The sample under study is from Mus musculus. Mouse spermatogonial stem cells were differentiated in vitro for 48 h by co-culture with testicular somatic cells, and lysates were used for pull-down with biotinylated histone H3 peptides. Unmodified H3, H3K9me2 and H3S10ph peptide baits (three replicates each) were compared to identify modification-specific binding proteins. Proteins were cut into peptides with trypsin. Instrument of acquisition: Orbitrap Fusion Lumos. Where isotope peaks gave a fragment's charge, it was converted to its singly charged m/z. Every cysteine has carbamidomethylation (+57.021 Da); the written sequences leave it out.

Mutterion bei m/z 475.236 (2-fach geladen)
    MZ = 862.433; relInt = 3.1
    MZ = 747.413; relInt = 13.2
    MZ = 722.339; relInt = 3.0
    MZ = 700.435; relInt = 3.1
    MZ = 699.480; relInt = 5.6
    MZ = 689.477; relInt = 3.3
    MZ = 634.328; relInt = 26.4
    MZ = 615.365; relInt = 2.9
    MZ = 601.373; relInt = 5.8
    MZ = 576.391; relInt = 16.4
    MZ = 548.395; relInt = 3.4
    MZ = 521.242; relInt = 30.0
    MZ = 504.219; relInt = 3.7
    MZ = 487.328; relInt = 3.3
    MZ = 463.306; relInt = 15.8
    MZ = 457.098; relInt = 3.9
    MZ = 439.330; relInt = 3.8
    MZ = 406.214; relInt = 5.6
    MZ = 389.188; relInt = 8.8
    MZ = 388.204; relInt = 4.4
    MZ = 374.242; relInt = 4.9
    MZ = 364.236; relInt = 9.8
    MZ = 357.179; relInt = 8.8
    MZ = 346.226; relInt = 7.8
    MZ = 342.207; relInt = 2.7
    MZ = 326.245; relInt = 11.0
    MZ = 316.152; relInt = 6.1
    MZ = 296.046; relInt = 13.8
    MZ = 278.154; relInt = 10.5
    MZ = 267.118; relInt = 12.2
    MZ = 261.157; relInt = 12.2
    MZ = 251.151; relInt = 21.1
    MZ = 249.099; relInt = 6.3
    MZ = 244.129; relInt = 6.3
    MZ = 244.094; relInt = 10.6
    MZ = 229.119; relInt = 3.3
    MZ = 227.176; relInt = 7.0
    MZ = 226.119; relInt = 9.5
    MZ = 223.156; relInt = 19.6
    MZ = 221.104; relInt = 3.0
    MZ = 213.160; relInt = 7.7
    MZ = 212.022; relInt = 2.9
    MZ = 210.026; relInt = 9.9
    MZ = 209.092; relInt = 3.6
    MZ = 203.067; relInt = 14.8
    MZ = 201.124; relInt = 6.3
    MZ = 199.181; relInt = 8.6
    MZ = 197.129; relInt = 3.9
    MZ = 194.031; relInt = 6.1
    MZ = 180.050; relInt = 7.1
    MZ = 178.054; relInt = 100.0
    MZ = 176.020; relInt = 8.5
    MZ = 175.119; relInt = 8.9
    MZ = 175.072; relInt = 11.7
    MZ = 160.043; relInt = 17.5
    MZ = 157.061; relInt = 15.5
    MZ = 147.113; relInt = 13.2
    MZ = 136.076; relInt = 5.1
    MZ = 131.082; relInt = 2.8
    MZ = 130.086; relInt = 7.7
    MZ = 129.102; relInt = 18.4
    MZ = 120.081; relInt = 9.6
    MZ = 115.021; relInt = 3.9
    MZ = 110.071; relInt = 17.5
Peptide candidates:
1) SDLIDQMK 99%
Backbone bonds with an ion: 7 of 7
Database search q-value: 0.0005
Source protein: Lymphocyte-specific helicase (Hells, Q60848)
Stretches of unproven order: none
Fragment ions: 521.242 (y4); 634.328 (y5); 129.102 (y1-H2O); 203.067 (b2); 147.113 (y1); 747.413 (y6); 175.072 (a2); 278.154 (y2); 389.188 (y3-NH3); 357.179 (internal IDQ); 130.086 (y1-NH3); 316.152 (b3); 406.214 (y3); 388.204 (y3-H2O); 504.219 (y4-NH3); 862.433 (y7)